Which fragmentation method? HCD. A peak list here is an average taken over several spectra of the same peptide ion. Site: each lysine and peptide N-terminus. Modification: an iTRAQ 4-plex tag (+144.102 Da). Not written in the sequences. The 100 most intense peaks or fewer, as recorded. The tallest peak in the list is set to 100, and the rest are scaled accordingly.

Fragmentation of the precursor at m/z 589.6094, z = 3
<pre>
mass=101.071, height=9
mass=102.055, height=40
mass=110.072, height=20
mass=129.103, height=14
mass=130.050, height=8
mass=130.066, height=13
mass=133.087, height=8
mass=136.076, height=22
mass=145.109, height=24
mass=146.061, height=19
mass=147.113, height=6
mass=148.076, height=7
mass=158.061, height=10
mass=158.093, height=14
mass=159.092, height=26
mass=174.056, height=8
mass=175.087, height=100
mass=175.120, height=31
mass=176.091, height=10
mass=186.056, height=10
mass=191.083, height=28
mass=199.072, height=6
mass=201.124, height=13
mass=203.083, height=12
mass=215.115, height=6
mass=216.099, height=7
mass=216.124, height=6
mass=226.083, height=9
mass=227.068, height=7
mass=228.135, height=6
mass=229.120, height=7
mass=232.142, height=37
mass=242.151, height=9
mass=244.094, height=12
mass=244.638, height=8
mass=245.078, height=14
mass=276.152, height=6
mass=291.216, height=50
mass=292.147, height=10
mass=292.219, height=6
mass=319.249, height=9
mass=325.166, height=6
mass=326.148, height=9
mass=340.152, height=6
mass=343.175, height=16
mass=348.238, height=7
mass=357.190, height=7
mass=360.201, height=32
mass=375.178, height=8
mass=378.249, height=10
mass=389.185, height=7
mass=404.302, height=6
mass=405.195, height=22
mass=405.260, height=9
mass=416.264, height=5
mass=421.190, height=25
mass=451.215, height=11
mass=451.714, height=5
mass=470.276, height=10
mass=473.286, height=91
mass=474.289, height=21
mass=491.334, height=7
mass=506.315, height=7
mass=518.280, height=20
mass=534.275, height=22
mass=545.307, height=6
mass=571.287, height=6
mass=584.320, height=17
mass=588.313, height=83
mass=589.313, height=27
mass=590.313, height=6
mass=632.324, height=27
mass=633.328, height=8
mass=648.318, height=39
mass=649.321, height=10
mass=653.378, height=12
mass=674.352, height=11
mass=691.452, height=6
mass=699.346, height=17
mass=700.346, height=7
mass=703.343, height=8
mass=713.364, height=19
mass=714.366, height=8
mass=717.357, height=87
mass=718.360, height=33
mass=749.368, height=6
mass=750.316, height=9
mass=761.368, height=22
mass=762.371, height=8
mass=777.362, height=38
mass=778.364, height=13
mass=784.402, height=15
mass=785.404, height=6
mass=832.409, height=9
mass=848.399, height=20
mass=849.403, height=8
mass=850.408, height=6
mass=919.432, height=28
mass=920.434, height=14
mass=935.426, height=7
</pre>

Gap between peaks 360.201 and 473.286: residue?
The spacing of 113.085 matches leucine or isoleucine (L/I), whose residue mass is 113.084.

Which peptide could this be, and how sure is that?
* M[Oxidation]ELNEAW[Oxidation]EDLQGR: very high, 99%

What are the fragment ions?
473.286 (y4), 717.357 (y6), 102.055 (immonium E), 648.318 (b4), 777.362 (b5), 232.142 (y2), 718.360 (y6 M+1), 360.201 (y3), 175.120 (y1), 919.432 (y7), 159.092 (immonium W), 421.190 (b2), 145.109 (tag ion), 534.275 (b3), 474.289 (y4 M+1), 848.399 (b6), 713.364 (b5-CH4SO), 699.346 (y6-H2O), 584.320 (b4-CH4SO), 343.175 (y3-NH3), 784.402 (b6-CH4SO), 920.434 (y7 M+1), 158.093 (y1-NH3), 778.364 (b5 M+1), 451.215 (y7-H2O(2+)), 649.321 (b4 M+1), 292.147 (b1), 470.276 (b3-CH4SO), 101.071 (immonium Q), 714.366 (b5-CH4SO M+1), 849.403 (b6 M+1), 700.346 (y6-H2O M+1), 357.190 (b2-CH4SO), 850.408 (b6 M+2), 749.368 (a5), 215.115 (y2-NH3), 571.287 (y5-NH3), 785.404 (b6-CH4SO M+1), 451.714 (y7-H2O(2+) M+1)

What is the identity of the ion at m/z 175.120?
m/z 175.120: y1, the last residue (R), charge 1+.

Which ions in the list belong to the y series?
y1, y2, y3, y4, y6 and y7.

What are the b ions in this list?
b1, b2, b3, b4, b5 and b6.